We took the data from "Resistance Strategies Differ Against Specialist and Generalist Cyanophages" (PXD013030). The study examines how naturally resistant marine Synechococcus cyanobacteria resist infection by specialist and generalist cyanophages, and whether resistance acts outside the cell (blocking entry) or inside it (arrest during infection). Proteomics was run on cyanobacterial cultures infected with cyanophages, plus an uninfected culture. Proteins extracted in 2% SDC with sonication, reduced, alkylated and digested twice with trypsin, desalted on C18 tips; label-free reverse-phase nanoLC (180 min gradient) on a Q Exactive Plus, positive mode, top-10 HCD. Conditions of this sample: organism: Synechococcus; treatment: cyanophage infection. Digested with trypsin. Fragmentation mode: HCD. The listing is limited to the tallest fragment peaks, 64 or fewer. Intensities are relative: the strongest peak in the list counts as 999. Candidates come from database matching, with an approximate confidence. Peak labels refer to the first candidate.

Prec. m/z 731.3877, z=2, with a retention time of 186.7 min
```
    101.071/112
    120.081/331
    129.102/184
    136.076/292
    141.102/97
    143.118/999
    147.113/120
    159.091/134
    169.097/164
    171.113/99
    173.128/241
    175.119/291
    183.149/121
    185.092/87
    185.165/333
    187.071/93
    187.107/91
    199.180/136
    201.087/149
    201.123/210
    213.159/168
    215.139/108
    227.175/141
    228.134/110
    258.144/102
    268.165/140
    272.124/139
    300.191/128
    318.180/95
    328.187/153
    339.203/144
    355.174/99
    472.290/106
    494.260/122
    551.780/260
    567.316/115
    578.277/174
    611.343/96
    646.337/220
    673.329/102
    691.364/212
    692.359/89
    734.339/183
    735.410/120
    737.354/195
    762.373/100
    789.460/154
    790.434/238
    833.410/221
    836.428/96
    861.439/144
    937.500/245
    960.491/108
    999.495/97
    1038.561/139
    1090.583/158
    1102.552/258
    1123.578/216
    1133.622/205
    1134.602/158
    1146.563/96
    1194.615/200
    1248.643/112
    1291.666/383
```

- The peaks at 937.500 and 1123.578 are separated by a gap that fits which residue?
  Subtraction gives 186.078, which matches the residue mass of tryptophan (W) (186.079).

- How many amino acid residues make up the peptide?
  13 residues.

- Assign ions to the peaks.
  147.113 [y1], 578.277 [y6], 691.364 [y7], 790.434 [y8], 937.500 [y9], 1123.578 [y10], 1194.615 [y11], 1291.666 [y12], 646.337 [y12++], 171.113 [b1], 268.165 [b2], 339.203 [b3], 129.102 [y1-H2O], 187.107 [y2-NH3], 143.118 [a1], 300.191 [int(VIS)], 355.174 [int(PAW)], 120.081 [Imm-F], 159.091 [Imm-W]

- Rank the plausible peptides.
  [+57.0215]-IPAWFVISETGGK (fairly high)

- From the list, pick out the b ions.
  b1, b2 and b3.

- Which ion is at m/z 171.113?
  m/z 171.113 represents b1, namely the first residue (I), charge 1+.

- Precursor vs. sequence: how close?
  The m/z calculates to 731.3905, so the error is -3.8 ppm.